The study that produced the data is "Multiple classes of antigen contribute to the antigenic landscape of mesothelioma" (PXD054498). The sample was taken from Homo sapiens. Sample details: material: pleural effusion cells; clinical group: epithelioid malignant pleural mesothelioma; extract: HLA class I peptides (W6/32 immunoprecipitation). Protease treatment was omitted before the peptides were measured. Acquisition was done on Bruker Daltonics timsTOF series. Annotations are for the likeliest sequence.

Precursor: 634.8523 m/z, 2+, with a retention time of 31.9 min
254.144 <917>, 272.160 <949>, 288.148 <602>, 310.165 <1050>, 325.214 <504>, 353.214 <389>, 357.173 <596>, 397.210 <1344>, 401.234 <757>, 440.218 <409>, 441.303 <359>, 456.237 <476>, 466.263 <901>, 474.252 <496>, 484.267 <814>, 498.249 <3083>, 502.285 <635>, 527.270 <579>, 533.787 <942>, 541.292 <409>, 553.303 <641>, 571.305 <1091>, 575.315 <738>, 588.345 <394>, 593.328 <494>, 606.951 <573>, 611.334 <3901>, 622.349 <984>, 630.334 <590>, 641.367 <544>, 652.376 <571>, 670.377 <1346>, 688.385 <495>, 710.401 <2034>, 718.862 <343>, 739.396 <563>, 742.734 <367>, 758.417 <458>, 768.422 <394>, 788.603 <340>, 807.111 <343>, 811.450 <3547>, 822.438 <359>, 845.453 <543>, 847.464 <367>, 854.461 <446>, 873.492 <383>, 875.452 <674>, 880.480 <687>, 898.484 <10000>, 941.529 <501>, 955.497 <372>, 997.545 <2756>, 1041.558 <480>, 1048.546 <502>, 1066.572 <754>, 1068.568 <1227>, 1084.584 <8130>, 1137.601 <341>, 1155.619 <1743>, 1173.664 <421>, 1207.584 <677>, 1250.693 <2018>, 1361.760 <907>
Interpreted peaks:
y3 +SKY: 397.210
y4 +T: 498.249
y5 +L: 611.334
y6 +V: 710.401
y7 +T: 811.450
y8 +S: 898.484
y9 +V: 997.545
y10 +S: 1084.584
y11 +A: 1155.619
b3 +LAS: 272.160
y5-18: 593.328
y8-18: 880.480
y10-18: 1066.572
y10-18^2: 533.787
y11-18: 1137.601
b3-18: 254.144
b4-18: 353.214
b6-18: 541.292
b10-18: 941.529
internal VST: 288.148
internal STVL: 401.234
Peptide call: LASVSTVLTSKY (99%)
Mass error: -9.7 ppm
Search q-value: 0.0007
Species: Homo sapiens
Order not fixed by the main ion series: S10-Y12